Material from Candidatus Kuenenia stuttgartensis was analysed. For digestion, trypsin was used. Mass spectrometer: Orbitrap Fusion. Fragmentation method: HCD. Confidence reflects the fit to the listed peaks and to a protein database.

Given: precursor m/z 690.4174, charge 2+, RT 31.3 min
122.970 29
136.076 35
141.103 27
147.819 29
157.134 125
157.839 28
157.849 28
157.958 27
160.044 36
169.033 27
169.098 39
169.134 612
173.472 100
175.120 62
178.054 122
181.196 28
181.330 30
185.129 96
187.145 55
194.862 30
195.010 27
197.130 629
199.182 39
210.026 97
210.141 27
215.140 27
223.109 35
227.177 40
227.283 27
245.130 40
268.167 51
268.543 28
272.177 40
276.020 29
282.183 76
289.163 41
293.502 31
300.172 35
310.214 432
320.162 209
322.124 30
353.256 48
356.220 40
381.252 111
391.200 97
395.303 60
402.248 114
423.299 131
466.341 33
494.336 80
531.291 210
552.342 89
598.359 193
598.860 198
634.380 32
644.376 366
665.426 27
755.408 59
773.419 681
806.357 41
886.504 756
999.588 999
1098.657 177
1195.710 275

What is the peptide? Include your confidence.
IAPVLLEIELNR, probability 0.99

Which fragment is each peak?
141.103 → int AP-CO
157.134 → a2
169.098 → int AP
169.134 → int PV-CO
175.120 → y1
185.129 → b2
197.130 → int PV
199.182 → int LL-CO
227.177 → int LL
268.167 → int APV
282.183 → b3
289.163 → y2
310.214 → int PVL
353.256 → a4
356.220 → int LLE
381.252 → b4
402.248 → y3
423.299 → int PVLL
466.341 → a5
494.336 → b5
531.291 → y4
552.342 → int PVLLE
598.359 → y10++
598.860 → y10++ isotope
644.376 → y5
665.426 → int PVLLEI
755.408 → y6-H2O
773.419 → y6
886.504 → y7
999.588 → y8
1098.657 → y9
1195.710 → y10

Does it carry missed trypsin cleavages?
The peptide contains none.

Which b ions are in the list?
b2, b3, b4 and b5.

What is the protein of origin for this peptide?
Multifunctional fusion protein (secF, A0A6G7GKN5, Kuenenia stuttgartiensis), residues 738 to 749; it is shared, with other genes numbering 1.

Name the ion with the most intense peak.
The peak at m/z 999.588 comes from y8, that is, the last 8 residues (LLEIELNR), charge 1+.